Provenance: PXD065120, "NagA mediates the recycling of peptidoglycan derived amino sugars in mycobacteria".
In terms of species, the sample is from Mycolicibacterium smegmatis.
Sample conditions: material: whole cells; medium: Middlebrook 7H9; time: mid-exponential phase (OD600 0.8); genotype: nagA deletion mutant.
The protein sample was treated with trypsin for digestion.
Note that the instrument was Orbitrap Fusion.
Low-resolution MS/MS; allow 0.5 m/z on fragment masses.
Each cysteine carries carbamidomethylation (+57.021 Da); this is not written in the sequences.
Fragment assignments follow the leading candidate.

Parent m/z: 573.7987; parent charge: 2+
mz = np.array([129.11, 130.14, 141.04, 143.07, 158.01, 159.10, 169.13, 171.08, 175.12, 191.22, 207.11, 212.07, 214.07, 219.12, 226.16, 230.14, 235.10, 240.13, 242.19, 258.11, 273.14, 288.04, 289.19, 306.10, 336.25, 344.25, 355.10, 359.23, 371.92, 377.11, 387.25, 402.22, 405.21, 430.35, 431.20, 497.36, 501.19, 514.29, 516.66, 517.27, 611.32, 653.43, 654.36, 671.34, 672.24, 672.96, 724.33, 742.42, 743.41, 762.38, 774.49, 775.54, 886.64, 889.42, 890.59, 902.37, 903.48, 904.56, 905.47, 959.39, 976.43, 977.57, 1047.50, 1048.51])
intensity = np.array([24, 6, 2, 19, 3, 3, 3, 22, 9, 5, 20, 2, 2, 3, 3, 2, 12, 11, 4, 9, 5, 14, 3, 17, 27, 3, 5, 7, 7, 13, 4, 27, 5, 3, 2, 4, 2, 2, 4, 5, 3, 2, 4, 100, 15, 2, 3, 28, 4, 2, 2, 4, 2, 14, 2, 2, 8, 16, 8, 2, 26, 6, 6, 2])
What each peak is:
143.07  a2
158.01  y1-17
171.08  b2
175.12  y1
230.14  a3
240.13  b3-18
258.11  b3
336.25  y6^2
377.11  a4
387.25  b4-18
402.22  y3
405.21  b4
517.27  y4
654.36  y6-17
671.34  y6
672.24  y6 13C
724.33  y7-18
742.42  y7
743.41  y7 13C
889.42  y8
890.59  y8 13C
959.39  y9-17
976.43  y9
977.57  y9 13C
1047.50  y10
1048.51  y10 13C
Peptide call: VASFAPGDLNR (confident)
PTMs: none
Formula: C50H79N15O16
Theoretical neutral mass: 1145.5829 Da
Mass error: -0.1 ppm
Matched intensity: 62%
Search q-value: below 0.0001
Precursor neutral mass: 1145.583 Da